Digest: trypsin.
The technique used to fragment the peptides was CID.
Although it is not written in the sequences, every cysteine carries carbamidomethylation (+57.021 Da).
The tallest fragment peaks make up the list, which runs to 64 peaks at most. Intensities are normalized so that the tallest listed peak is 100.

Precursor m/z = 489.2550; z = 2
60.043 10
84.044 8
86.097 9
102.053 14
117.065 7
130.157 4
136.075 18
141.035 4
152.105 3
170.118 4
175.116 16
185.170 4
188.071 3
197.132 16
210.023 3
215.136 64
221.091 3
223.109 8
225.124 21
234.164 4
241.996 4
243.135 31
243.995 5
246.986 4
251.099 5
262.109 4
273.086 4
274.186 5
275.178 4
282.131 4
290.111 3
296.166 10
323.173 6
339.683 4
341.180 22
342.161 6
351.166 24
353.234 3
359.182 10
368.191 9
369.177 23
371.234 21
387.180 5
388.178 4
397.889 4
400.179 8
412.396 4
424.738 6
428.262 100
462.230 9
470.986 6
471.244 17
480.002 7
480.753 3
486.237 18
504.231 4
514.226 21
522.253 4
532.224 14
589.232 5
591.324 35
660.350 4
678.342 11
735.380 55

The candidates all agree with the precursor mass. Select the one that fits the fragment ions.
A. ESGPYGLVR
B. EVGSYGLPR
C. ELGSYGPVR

ELGSYGPVR (C). b and y ions with a match: 3 for A, 2 for B and 12 for C.

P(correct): 99%
Ions assigned: immonium S 60.04, immonium E-H2O 84.04, immonium L/I 86.10, a1 102.05, immonium Y 136.08, y1 175.12, a2 215.14, int YG 221.09, b2-H2O 225.12, b2 243.14, y2 274.19, y5++ 296.17, y6++ 339.68, y7-H2O++ 359.18, y7++ 368.19, b4-H2O 369.18, y3 371.23, b4 387.18, y8++ 424.74, y4 428.26, y5 591.32, y6-H2O 660.35, y7 735.38